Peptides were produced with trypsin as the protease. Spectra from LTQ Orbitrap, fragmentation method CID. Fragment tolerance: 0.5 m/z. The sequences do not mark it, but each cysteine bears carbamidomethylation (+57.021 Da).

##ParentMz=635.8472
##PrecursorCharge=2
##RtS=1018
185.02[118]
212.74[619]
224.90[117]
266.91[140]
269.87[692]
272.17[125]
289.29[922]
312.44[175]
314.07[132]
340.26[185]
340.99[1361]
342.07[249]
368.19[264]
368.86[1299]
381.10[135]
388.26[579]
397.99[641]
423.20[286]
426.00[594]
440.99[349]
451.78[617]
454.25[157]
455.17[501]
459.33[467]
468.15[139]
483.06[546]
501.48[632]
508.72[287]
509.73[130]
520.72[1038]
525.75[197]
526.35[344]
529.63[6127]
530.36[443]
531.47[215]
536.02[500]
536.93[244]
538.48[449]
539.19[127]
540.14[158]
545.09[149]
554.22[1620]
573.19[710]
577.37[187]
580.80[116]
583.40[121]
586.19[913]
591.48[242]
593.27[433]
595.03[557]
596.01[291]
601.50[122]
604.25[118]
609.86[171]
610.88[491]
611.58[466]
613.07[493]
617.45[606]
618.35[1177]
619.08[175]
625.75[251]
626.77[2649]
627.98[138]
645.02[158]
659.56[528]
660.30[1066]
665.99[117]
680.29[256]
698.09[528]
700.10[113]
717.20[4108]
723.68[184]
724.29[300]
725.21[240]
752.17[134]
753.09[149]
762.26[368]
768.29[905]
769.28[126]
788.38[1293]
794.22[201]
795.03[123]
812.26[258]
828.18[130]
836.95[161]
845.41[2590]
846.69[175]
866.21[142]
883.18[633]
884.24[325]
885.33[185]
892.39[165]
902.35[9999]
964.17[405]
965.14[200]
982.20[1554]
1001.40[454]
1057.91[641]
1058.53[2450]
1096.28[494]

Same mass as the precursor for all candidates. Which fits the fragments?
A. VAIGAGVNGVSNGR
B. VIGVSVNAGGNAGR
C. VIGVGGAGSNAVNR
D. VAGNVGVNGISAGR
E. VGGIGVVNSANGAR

C.

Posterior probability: 99%
Identified fragments: 289.29: y2; 340.99: a4; 368.86: b4; 388.26: y3; 455.17: a6; 459.33: y4; 483.06: b6; 520.72: y12-H2O++; 529.63: y12++; 554.22: b7; 573.19: y5; 586.19: y13++; 593.27: b8-H2O; 626.77: p-H2O++; 660.30: y6; 680.29: b9-H2O; 717.20: y7; 788.38: y8; 794.22: b10-H2O; 795.03: b10-H2O iso1; 812.26: b10; 845.41: y9; 902.35: y10; 982.20: b12; 1001.40: y11; 1058.53: y12